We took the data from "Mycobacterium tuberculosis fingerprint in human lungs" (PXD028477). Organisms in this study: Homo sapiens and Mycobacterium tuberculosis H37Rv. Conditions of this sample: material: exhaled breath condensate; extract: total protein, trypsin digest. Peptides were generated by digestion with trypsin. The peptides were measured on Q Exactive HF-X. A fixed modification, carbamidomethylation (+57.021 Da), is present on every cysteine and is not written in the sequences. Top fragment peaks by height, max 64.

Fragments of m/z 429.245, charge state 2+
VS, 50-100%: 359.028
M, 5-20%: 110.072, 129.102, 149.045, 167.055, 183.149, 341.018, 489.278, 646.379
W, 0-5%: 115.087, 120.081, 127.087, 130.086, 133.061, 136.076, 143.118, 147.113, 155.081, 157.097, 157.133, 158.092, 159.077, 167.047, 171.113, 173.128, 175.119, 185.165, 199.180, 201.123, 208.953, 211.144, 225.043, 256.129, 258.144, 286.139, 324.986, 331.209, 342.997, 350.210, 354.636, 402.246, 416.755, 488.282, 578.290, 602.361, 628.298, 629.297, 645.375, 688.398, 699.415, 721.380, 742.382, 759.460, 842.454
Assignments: 175.119 -> y1 +R, 331.209 -> y3 +VG, 402.246 -> y4 +A, 489.278 -> y5 +S, 602.361 -> y6 +L, 699.415 -> y7 +P, 350.210 -> y7++, 159.077 -> b2 +TG, 256.129 -> b3 +P, 158.092 -> y1-NH3
Peptide: TGPLSAVGR 90%
Modified residues: none
Chemical formula: C36H64N12O12
Theoretical neutral mass: 856.4767 Da
Cleavages seen: 6 of 8
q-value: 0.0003
Species: Mycobacterium tuberculosis
Order taken from the database: T1-G2, V7-G8